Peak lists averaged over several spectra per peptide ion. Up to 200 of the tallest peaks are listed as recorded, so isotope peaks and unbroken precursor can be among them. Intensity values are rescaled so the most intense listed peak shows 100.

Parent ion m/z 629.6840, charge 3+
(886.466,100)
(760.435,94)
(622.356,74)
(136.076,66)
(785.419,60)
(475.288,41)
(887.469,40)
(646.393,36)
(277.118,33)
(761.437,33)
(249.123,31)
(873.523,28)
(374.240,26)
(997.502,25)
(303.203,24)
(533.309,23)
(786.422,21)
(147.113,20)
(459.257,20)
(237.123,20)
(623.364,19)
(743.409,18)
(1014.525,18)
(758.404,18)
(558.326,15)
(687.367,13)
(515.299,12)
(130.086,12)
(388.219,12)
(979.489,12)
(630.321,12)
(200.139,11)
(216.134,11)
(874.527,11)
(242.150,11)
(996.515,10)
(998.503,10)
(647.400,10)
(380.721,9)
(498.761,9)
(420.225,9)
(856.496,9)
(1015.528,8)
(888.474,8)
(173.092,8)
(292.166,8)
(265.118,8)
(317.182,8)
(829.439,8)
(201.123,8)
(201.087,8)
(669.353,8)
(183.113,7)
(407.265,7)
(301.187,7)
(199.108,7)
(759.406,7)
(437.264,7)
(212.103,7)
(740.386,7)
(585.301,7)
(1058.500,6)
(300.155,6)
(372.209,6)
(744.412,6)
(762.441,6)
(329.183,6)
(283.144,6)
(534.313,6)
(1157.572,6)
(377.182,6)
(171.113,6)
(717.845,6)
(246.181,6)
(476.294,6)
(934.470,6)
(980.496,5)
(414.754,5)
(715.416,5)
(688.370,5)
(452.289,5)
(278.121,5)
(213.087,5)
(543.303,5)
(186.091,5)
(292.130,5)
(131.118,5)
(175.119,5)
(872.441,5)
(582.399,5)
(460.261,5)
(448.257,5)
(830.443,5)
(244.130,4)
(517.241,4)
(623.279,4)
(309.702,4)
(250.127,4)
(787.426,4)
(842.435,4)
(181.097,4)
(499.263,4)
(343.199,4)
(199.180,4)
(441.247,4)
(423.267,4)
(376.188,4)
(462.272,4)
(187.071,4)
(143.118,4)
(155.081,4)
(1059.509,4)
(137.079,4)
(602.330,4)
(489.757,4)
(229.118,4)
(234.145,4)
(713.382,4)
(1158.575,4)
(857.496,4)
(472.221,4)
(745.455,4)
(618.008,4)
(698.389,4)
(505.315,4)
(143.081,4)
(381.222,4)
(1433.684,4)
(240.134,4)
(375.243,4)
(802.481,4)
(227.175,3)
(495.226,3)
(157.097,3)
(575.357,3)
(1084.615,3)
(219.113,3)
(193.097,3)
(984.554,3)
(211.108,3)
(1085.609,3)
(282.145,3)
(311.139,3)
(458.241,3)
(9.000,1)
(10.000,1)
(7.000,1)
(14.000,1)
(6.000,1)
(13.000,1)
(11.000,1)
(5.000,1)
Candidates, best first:
  AGYKLLNLQTYFTAGVK (prob. 99%)
Molecular formula: C89H139N21O24; Calculated mass: 1886.0302 Da; Cleavages seen: 14 of 16; Protein match: Ribosome-binding ATPase YchF (ychF, P0ABU2); Location: 272-288; Taxon: Escherichia coli; Order not fixed by the main ion series: A1-Y3
Identified fragments: y1-NH3 130.09, imm. Y 136.08, imm. Y iso1 137.08, y1 147.11, int(TA-H2O) 155.08, int(GV) 157.10, int(TA) 173.09, int(LL-CO) 199.18, int(LL) 227.18, int(TY-CO) 237.12, int(LQ) 242.15, y2 246.18, int(FT) 249.12, int(FT) iso1 250.13, int(TY) 265.12, int(YF-CO) 283.14, b3 292.13, int(YK) 292.17, y3 303.20, int(YF) 311.14, int(TAGV) 329.18, int(LQT) 343.20, b7-NH3++ 372.21, y4 374.24, y4 iso1 375.24, int(FTAG) 377.18, b7++ 380.72, b7++ iso1 381.22, b4 420.23, b8++ 437.26, int(GYKL) 462.27, y5 475.29, y5 iso1 476.29, y9-H2O++ 498.76, y9-H2O++ iso1 499.26, a5 505.32, b5-H2O 515.30, b5 533.31, b5 iso1 534.31, b10-NH3++ 543.30, y6 622.36, y6 iso1 623.36, b6 646.39, b6 iso1 647.40, y12-NH3++ 669.35, b7-NH3 743.41, b7-NH3 iso1 744.41, b7 760.44, b7 iso1 761.44, b7 iso2 762.44, y7 785.42, y7 iso1 786.42, y7 iso2 787.43, b8-NH3 856.50, b8-NH3 iso1 857.50, b8 873.52, b8 iso1 874.53, y8 886.47, y8 iso1 887.47, y8 iso2 888.47, b9-NH3 984.55, y9-H2O 996.52, y9-NH3 997.50, y9-NH3 iso1 998.50, y9 1014.53, y9 iso1 1015.53, b10-H2O 1084.62, b10-H2O iso1 1085.61

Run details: Species: Escherichia coli. Peptides were fragmented with HCD.